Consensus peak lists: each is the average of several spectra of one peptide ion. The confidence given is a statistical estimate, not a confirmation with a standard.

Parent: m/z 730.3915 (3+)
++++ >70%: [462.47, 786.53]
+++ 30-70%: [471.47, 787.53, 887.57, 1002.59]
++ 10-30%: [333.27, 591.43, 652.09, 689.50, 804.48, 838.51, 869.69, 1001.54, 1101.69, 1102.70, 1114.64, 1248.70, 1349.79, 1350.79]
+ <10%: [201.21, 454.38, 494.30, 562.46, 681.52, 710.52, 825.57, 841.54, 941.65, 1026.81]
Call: HPLLEHITFVDTPGVLSGEK
P(correct): 0.90
Formula: C100H157N25O30 | Theoretical neutral mass: 2188.1528 Da | Share of listed intensity explained: 81%
Ions assigned:
ion	m/z
y(3)	333.27
y(7)	689.50
y(8)	786.53
y(9)	887.57
y(10)	1002.59
y(11)	1101.69
y(12)	1248.70
y(13)	1349.79
y(19)(2+)	1026.81
b(8)	941.65
b(8)(2+)	471.47
b(11)(2+)	652.09
b(6)-17	710.52
b(8)-18(2+)	462.47
a(5)	562.46
y(8) 13C	787.53
y(11) 13C	1102.70
y(13) 13C	1350.79

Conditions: The analysed material came from Zea mays. Note that fragmentation was by HCD. The fragment scans are low resolution (about ±0.5 m/z).